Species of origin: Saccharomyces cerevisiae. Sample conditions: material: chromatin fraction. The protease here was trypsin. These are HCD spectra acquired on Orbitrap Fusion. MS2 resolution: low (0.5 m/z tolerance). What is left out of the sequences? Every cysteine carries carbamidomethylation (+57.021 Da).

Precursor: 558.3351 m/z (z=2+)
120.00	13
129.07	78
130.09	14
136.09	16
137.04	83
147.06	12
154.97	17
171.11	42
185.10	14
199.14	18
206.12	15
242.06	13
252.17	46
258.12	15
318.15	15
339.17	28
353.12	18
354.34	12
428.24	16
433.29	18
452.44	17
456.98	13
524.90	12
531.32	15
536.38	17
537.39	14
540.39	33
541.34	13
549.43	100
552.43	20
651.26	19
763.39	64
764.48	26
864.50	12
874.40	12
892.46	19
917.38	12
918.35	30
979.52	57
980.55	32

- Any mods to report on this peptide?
  Yes (a heavy SILAC label on K1 and a heavy SILAC label on K10).

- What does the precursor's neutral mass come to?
  It is 1114.656 Da, since (m/z − 1.00728) × 2 gives that value.

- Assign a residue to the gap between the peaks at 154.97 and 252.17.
  For a gap of 97.20, the match is proline (P), with residue mass 97.05.

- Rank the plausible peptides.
  K(+8.01)SEPTIISPK(+8.01) - confident, 99%

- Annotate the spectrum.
  154.97: y1
252.17: y2
339.17: y3
763.39: y7
892.46: y8
979.52: y9
353.12: b3
864.50: b8
137.04: y1-H2O
206.12: b2-H2O
549.43: precursor-H2O(2+)
764.48: y7 M+1
980.55: y9 M+1

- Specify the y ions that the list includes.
  y1, y2, y3, y7, y8 and y9.